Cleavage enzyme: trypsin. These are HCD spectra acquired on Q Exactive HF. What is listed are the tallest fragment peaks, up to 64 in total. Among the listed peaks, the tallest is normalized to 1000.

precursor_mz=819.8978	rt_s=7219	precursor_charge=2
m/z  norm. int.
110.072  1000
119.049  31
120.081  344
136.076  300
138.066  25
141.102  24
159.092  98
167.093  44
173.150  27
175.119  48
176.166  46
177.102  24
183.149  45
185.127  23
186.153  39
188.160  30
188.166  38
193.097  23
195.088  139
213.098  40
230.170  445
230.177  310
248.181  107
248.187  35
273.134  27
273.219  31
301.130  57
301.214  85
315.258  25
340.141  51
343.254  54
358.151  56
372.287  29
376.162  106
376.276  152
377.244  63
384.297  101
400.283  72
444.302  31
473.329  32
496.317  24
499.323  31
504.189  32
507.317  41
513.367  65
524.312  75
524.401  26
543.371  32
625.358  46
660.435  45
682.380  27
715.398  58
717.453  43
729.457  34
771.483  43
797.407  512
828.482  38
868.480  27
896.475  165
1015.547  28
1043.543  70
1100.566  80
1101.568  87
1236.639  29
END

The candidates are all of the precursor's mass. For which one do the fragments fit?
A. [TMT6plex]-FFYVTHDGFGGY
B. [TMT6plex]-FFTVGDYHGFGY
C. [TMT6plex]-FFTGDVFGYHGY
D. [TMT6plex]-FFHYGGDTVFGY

(C)
Match counts for b and y ions: 2 for A, 4 for B, 9 for C and 2 for D.

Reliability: 99%
Annotation:
  110.072 H immonium
  120.081 F immonium
  136.076 Y immonium
  167.093 HG-CO internal
  195.088 HG internal
  230.170 whole tag
  273.134 YH-CO internal
  301.130 YH internal
  358.151 y3-H2O
  376.162 y3
  377.244 b1
  496.317 a2
  524.312 b2
  625.358 b3
  682.380 b4
  797.407 b5
  868.480 a6
  896.475 b6
  1015.547 a7
  1043.543 b7
  1100.566 b8
  1101.568 b8 M+1